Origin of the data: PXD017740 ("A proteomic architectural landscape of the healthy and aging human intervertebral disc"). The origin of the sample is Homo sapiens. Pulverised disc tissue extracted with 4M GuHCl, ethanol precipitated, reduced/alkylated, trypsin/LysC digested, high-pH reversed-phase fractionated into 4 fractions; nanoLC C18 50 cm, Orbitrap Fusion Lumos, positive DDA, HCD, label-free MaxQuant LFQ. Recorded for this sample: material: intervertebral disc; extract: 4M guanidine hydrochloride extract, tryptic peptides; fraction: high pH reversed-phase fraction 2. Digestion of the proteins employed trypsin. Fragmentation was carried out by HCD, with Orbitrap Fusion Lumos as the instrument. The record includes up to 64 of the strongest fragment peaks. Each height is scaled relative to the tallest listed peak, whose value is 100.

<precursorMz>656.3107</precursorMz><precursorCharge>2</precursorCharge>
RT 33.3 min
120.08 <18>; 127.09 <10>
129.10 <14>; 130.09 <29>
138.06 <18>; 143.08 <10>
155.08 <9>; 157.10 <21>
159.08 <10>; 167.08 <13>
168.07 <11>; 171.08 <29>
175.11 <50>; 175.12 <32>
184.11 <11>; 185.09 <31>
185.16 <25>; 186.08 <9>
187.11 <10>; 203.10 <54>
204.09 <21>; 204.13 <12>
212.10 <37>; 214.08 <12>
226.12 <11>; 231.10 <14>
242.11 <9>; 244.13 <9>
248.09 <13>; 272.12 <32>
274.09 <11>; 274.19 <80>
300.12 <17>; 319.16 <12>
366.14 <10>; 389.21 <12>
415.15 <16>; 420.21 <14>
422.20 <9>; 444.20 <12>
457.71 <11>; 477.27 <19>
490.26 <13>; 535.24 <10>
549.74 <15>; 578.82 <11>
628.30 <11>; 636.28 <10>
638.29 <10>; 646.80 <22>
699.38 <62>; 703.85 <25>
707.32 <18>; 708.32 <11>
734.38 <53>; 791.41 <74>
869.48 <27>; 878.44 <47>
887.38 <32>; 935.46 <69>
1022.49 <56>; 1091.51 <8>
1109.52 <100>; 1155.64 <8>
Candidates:
1) TTSSGSGPFTDVR (confidence 0.99)
Theoretical neutral mass: 1310.6103 Da
Precursor mass error: -2.6 ppm
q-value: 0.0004
From protein: Fibronectin (FN1, P02751)
Location: 278-290
Precursor neutral mass: 1310.607 Da
Peptide ends: one end was not made by the enzyme
Labelled peaks: y1 (175.12), y2 (274.19), y3 (389.21), y4 (490.26), y6 (734.38), y7 (791.41), y8 (878.44), y9 (935.46), y10 (1022.49), y11 (1109.52), b2 (203.10), y11-H2O (1091.51), b2-H2O (185.09), b3-H2O (272.12), a2 (175.11), int(GP-CO) (127.09), int(GP) (155.08), int(SGP) (242.11), F immonium (120.08)